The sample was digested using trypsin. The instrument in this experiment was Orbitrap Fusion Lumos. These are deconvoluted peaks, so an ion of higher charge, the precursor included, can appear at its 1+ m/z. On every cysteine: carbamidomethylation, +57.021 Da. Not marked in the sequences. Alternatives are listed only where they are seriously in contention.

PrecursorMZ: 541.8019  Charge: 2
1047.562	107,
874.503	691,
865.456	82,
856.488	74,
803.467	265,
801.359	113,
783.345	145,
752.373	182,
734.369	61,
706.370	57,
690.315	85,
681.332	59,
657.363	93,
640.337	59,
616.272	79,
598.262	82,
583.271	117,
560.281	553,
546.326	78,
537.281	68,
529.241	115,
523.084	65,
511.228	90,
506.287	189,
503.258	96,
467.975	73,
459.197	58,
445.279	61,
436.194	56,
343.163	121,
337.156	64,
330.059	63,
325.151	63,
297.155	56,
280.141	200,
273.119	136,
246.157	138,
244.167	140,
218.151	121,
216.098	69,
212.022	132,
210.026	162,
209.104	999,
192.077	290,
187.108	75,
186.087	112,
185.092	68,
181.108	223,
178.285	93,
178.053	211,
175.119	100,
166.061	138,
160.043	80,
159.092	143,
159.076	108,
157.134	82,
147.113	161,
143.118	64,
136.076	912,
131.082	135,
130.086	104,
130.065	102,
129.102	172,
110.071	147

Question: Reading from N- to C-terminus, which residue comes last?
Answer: Lysine, K.

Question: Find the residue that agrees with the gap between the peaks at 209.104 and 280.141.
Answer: The gap comes to 71.037. The residue that fits is alanine (A), residue mass 71.037.

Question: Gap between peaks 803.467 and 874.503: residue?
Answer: The step is 71.036; alanine (A) has residue mass 71.037 and matches it.

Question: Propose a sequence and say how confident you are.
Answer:
- AHAGSLTNLAK: near certain, 99%

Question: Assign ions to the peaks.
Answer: H immonium at 110.07; y1-H2O at 129.10; y1-NH3 at 130.09; y1 at 147.11; a2 at 181.11; b2 at 209.10; internal AGS at 216.10; y2 at 218.15; b3 at 280.14; y4 at 445.28; y10(2+) at 506.29; b6 at 537.28; y5 at 546.33; b8-H2O at 734.37; b8 at 752.37; y8 at 803.47; y9-H2O at 856.49; b9 at 865.46; y9 at 874.50

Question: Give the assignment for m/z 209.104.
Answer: At m/z 209.104 the ion is b2, which denotes the first 2 residues (AH), charge 1+.

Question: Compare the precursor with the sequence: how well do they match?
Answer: That is an error of +1.1 ppm, since the calculated m/z is 541.8013.

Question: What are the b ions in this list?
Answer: b2, b3, b6, b8 and b9.